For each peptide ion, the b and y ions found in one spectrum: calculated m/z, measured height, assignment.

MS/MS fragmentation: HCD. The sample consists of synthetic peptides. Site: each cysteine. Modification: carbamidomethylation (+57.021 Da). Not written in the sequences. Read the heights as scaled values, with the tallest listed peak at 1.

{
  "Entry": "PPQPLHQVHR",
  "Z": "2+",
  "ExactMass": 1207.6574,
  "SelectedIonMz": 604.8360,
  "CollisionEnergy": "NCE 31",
  "mass": [886.501, 556.310, 323.171, 443.754, 175.119, 1014.559, 1111.612, 676.364, 1034.553, 539.305, 507.783, 789.448, 312.178, 897.494, 670.367, 195.113, 395.228],
  "intensity": [1.00, 0.70, 0.25, 0.24, 0.22, 0.19, 0.14, 0.12, 0.10, 0.08, 0.07, 0.03, 0.03, 0.03, 0.03, 0.03, 0.02],
  "ion": ["y7", "y9²⁺", "b3", "y7²⁺", "y1", "y8", "y9", "y5", "b9", "y4", "y8²⁺", "y6", "y2", "b8", "b6", "b2", "y6²⁺"]
}

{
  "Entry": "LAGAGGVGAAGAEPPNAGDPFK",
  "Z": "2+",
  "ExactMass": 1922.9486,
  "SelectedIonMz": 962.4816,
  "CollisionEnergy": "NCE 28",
  "mass": [942.468, 1398.665, 1199.569, 1270.606, 391.234, 982.495, 526.298, 1071.510, 654.357, 1341.643, 725.394, 1142.548, 853.453, 563.282, 427.230, 845.415, 583.320, 242.150, 870.421, 1497.733, 313.187, 634.320, 1611.776, 1554.755, 782.416, 506.261, 370.208, 294.181, 1533.729, 806.392, 147.113, 777.881, 905.940, 748.362, 185.128, 841.910, 1361.681, 1739.835],
  "intensity": [1.00, 0.44, 0.37, 0.30, 0.19, 0.17, 0.16, 0.15, 0.11, 0.11, 0.09, 0.08, 0.06, 0.06, 0.06, 0.05, 0.05, 0.05, 0.05, 0.04, 0.04, 0.04, 0.04, 0.03, 0.03, 0.03, 0.02, 0.02, 0.02, 0.02, 0.02, 0.01, 0.01, 0.01, 0.01, 0.01, 0.01, 0.01],
  "ion": ["y9", "y15", "y12", "y13", "y3", "b13", "b7", "y10", "b9", "y14", "b10", "y11", "b12", "y5", "b6", "y8", "b8", "b3", "y20²⁺", "y16", "b4", "y6", "y18", "y17", "b11", "y4", "b5", "y2", "b19", "y18²⁺", "y1", "y17²⁺", "y21²⁺", "y7", "b2", "y19²⁺", "b17", "y20"]
}

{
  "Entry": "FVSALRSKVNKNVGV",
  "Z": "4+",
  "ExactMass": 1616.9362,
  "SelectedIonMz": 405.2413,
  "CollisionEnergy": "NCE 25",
  "mass": [457.940, 490.963, 686.407, 405.251, 642.891, 247.144, 175.108, 118.086, 607.372, 630.357, 428.930, 429.264, 550.830, 365.216, 516.314, 729.425, 494.801, 551.822, 274.176, 500.960, 367.556, 388.219, 472.780, 481.953],
  "intensity": [1.00, 0.41, 0.11, 0.09, 0.06, 0.05, 0.04, 0.03, 0.03, 0.02, 0.02, 0.01, 0.01, 0.01, 0.01, 0.01, 0.01, 0.01, 0.01, 0.01, 0.01, 0.01, 0.01, 0.01],
  "ion": ["y13³⁺", "y14³⁺", "y13²⁺", "y11³⁺", "y12²⁺", "b2", "y2", "y1", "y11²⁺", "y6", "y12³⁺", "y8²⁺", "y10²⁺", "y7²⁺", "y5", "y7", "b9²⁺", "b10²⁺", "y3", "b14³⁺", "y10³⁺", "y4", "y9²⁺", "b13³⁺"]
}

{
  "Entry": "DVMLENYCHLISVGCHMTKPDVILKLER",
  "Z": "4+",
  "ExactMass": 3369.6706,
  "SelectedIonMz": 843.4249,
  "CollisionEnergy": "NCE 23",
  "mass": [1052.866, 971.491, 215.103, 1009.186, 346.143, 928.477, 992.029, 898.979, 836.108, 658.425, 435.792, 459.227, 1048.571, 175.119, 1082.657, 632.678, 417.246, 541.832, 545.341, 890.462, 948.513, 588.270, 599.655, 1251.058, 870.468, 656.403, 771.509, 985.485, 721.924, 699.383, 1173.643, 1105.113, 870.577, 1357.134, 661.689, 787.871],
  "intensity": [1.00, 0.84, 0.79, 0.68, 0.66, 0.42, 0.27, 0.18, 0.17, 0.17, 0.17, 0.16, 0.15, 0.14, 0.14, 0.10, 0.10, 0.09, 0.09, 0.09, 0.09, 0.08, 0.07, 0.06, 0.06, 0.06, 0.06, 0.06, 0.05, 0.05, 0.05, 0.05, 0.05, 0.04, 0.04, 0.04],
  "ion": ["y26³⁺", "y24³⁺", "b2", "y25³⁺", "b3", "y23³⁺", "y17²⁺", "y15²⁺", "y21³⁺", "y5", "y7²⁺", "b4", "y18²⁺", "y1", "y9", "y16³⁺", "y3", "y9²⁺", "y4", "y22³⁺", "y16²⁺", "b5", "y15³⁺", "b21²⁺", "y14²⁺", "y11²⁺", "y6", "b25³⁺", "y12²⁺", "y18³⁺", "y20²⁺", "y19²⁺", "y7", "b23²⁺", "y17³⁺", "b13²⁺"]
}